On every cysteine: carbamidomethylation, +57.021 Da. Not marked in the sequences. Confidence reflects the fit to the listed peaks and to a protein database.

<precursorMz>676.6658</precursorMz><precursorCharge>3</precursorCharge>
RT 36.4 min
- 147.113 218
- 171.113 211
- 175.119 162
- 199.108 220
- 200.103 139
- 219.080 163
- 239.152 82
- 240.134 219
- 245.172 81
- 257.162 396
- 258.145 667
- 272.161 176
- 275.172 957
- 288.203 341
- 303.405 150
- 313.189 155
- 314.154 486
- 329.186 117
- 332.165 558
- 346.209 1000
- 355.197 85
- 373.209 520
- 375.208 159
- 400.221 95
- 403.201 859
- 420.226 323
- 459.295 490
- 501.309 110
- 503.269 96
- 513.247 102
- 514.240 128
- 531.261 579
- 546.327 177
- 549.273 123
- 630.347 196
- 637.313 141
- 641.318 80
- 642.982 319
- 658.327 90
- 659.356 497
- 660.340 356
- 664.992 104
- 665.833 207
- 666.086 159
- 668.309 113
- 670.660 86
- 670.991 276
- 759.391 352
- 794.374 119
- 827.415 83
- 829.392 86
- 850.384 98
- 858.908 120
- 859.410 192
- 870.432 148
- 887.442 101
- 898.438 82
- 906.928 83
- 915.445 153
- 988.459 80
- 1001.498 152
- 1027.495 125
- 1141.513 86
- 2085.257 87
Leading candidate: TPLEKEEAENQEEKPEK
Estimated probability: 99%
Mods: none
Chemical formula: C85H138N22O35
Monoisotopic mass: 2026.9695 Da
Mass error: +3.0 ppm
Cleavages seen: 12 of 16
Organism: Homo sapiens
Neutral mass: 2026.976 Da
What each peak is:
m/z 147.113: y1
m/z 373.209: y3
m/z 501.309: y4
m/z 630.347: y5
m/z 759.391: y6
m/z 887.442: y7
m/z 1001.498: y8
m/z 794.374: y13^2
m/z 858.908: y14^2
m/z 915.445: y15^2
m/z 642.982: y16^3
m/z 199.108: b2
m/z 827.415: b7
m/z 1027.495: b9
m/z 258.145: y2-H2O
m/z 355.197: y3-H2O
m/z 850.384: y14-NH3^2
m/z 906.928: y15-NH3^2
m/z 171.113: a2
m/z 670.660: p-H2O^3
m/z 670.991: p-NH3^3
m/z 859.410: y14^2+i

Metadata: Taxon: Homo sapiens. Enzymatic digestion was performed using trypsin. Instrument: Q Exactive HF, HCD.